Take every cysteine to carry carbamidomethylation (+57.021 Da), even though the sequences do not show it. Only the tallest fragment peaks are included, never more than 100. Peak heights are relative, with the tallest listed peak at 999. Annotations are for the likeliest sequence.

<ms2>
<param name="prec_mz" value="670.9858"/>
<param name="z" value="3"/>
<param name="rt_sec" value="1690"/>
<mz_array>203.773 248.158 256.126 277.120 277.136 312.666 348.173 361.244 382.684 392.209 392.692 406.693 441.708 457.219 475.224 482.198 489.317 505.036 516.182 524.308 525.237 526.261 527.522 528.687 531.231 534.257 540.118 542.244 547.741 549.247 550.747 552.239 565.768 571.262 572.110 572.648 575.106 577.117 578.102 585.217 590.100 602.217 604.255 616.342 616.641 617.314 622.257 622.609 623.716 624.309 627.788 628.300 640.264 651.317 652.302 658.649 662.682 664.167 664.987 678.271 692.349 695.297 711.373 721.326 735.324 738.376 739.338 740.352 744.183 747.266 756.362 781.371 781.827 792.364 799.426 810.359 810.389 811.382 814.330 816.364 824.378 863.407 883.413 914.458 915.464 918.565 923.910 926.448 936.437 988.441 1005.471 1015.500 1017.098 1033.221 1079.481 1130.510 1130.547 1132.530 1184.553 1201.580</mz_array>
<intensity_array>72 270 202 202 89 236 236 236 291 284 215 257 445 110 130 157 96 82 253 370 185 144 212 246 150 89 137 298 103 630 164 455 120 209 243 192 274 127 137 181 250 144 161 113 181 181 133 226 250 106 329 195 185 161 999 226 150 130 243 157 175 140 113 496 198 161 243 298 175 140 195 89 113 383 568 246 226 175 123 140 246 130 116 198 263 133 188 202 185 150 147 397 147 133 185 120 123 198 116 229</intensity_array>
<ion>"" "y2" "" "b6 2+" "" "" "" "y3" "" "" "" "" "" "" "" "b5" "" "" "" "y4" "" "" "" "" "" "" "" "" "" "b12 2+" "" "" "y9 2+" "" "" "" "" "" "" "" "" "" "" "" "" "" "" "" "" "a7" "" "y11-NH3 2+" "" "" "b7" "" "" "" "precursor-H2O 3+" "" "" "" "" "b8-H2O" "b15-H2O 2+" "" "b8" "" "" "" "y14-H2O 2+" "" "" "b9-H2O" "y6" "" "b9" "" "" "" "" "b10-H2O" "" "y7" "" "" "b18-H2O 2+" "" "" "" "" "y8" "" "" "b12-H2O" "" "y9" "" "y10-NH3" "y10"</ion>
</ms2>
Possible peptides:
- GAHSQ(+0.98)AVSAADTDQFYLTK 90%
Theoretical neutral mass: 2009.9330 Da
Precursor error: +1.3 ppm
Matched intensity: 35%
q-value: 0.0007
From protein: Cytochrome bo(3) ubiquinol oxidase subunit 3 (qoxC, A0A0H3C8B9)
Protein's organism: Caulobacter vibrioides
Measured neutral mass: 2009.936 Da
Order taken from the database: G1-Q5, Q14-F15, T18-K19

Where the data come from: The biological material was derived from Caulobacter vibrioides NA1000. Proteins were digested with trypsin. Acquisition instrument: timsTOF Pro.